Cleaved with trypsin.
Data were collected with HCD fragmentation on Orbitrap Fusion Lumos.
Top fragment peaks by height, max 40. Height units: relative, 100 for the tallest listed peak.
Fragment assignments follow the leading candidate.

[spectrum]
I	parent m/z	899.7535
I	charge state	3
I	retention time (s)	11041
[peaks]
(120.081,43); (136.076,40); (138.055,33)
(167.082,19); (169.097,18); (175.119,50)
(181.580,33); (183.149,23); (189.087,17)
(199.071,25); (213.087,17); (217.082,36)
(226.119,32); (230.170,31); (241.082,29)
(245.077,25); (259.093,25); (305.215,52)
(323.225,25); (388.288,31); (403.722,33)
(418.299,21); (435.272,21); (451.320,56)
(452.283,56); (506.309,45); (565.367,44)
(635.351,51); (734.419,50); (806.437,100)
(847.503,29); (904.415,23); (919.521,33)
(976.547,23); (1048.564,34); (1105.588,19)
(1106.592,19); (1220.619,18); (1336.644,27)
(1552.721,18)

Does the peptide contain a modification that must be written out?
Yes, it is modified: a TMTpro tag on the N-terminus and phosphorylation on S4.

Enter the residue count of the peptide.
The peptide is 20 residues long.

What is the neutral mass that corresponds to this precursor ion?
The value is 2696.239 Da, the product of (m/z − 1.00728) and 3.

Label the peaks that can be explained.
| m/z | ion |
|---|---|
| 120.081 | F immonium |
| 175.119 | y1 |
| 189.087 | internal-ES-CO |
| 199.071 | internal-ES-H2O |
| 217.082 | internal-ES |
| 241.082 | internal-EE-H2O |
| 245.077 | internal-ED |
| 259.093 | internal-EE |
| 305.215 | intact tag |
| 435.272 | y3 |
| 452.283 | b1 |
| 506.309 | y4 |
| 565.367 | b2 |
| 635.351 | y5 |
| 734.419 | y6 |
| 806.437 | b5-H3PO4 |
| 847.503 | y7 |
| 904.415 | b5 |
| 919.521 | b6-H3PO4 |
| 976.547 | y8 |
| 1048.564 | b7-H3PO4 |
| 1105.588 | y9 |
| 1106.592 | y9 isotope |
| 1220.619 | y10 |

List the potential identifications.
(tmtpro)-FLGS(ph)DLESEDDEELVEAFLR
Match confidence: very high, 99%
Other possibilities: n/a

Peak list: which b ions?
b1, b2 and b5.